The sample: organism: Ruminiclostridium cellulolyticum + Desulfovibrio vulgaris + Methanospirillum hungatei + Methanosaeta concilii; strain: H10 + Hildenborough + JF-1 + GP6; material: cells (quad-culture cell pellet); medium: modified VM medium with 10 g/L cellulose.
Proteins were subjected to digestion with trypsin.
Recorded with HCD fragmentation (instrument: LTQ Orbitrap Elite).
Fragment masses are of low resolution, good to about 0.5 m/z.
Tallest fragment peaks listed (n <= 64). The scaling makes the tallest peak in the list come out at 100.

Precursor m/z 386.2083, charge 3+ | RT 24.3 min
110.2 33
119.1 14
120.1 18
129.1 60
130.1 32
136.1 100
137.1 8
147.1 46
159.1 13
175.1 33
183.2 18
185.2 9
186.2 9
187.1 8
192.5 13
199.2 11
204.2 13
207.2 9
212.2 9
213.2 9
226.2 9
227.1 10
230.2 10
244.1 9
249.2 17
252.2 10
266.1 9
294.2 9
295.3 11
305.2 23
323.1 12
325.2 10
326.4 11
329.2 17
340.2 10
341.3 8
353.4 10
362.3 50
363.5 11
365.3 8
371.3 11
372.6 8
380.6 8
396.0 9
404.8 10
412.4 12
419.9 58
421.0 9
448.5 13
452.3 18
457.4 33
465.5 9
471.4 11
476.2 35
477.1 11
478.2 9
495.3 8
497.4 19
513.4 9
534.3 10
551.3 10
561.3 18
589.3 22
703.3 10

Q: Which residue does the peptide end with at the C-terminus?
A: Lysine (K).

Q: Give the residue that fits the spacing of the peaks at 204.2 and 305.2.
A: The two peaks differ by 101.0; this matches threonine (T), residue mass 101.0.

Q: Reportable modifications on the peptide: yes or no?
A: No, there is none to report.

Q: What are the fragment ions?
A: 147.1 [y1 +K] | 204.2 [y2 +G] | 305.2 [y3 +T] | 452.3 [y4 +F] | 589.3 [y5 +H] | 295.3 [y5^2] | 703.3 [y6 +N] | 457.4 [y8^2 +PL] | 244.1 [b2 +KD] | 353.4 [b6^2] | 129.1 [y1-18] | 226.2 [b2-18] | 227.1 [b2-17 or y4^2] | 110.2 [imm(H)] | 120.1 [imm(F)]

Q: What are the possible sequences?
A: KDPLNHFTGK
Confidence: 0.99

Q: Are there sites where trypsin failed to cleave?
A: Count: 1. Location: after K1.

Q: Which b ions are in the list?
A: b2 and b6.

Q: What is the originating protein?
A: Platelet-activating factor acetylhydrolase plasma/intracellular isoform II (Ccel_2227, B8I4R5, Ruminiclostridium cellulolyticum), residues 298 to 307.